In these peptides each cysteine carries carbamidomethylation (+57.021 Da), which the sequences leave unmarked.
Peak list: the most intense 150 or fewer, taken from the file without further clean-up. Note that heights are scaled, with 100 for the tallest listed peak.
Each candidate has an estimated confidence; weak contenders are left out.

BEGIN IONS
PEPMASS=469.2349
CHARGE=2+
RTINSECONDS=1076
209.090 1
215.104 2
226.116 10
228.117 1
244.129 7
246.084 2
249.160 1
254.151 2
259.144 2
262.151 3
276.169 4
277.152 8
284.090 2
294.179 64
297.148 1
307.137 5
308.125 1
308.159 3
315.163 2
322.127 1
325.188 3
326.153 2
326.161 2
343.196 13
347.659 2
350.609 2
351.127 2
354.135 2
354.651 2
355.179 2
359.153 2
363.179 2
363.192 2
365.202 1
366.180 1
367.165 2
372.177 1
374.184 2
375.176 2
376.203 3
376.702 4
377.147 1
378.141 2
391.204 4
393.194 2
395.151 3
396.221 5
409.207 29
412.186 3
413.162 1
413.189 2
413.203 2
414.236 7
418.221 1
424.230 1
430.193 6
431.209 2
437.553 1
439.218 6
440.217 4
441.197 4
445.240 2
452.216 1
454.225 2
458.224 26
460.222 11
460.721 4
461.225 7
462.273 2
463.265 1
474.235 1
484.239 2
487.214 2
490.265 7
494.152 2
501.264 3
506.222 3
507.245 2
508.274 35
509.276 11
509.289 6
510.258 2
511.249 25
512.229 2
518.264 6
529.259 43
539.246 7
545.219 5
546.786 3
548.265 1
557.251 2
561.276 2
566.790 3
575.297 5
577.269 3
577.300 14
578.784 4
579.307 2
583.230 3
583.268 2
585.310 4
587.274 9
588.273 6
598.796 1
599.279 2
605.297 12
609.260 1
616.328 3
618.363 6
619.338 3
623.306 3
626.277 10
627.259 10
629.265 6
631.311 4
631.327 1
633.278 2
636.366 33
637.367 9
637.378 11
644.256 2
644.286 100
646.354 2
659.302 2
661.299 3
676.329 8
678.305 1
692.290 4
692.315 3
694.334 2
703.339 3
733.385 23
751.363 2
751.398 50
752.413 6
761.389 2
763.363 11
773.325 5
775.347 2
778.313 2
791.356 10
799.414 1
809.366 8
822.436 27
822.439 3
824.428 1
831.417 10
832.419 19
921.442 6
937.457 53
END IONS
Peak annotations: y2 +FK = 294.179; y3 +D = 409.207; y4 +V = 508.274; y5 +K = 636.366; y6 +D = 751.398; y6 2+ = 376.203; y7 +A = 822.436; b4 = 430.193; b5 +V = 529.259; b6 +D = 644.286; b7 +F = 791.356; y2-H2O = 276.169; y2-NH3 = 277.152; y4-H2O = 490.265; y5-H2O = 618.363; y5-NH3 = 619.338; y6-H2O = 733.385; b3-H2O = 284.090; b4-H2O = 412.186; b4-NH3 = 413.162; b5-H2O = 511.249; b5-NH3 = 512.229; b6-H2O = 626.277; b6-NH3 = 627.259; a5 = 501.264; a7 = 763.363; precursor = 937.457; VD internal = 215.104; DK internal = 244.129; ADK internal = 315.163; DKV internal = 343.196; ADKV internal = 414.236; DKVD internal = 458.224; y4 13C = 509.276; y5 13C = 637.367
Peptide call: DADKVDFK, 0.99
Error: -0.0 ppm
Matched intensity: 62%
From protein: Glucans biosynthesis glucosyltransferase H (opgH, B8GX72)
Residues: 550-557
Observed mass: 936.455 Da
Order not fixed by the main ion series: none

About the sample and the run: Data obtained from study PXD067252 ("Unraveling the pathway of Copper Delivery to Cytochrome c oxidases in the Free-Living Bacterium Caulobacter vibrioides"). The sample originates from Caulobacter vibrioides NA1000. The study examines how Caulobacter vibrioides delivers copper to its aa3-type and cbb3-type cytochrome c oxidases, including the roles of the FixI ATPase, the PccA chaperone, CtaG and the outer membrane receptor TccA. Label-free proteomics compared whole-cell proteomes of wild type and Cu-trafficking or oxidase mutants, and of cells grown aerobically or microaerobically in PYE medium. Conditions of this sample: strain: NA1000; material: whole cells. Digestion protease: trypsin. MS instrument: timsTOF Pro.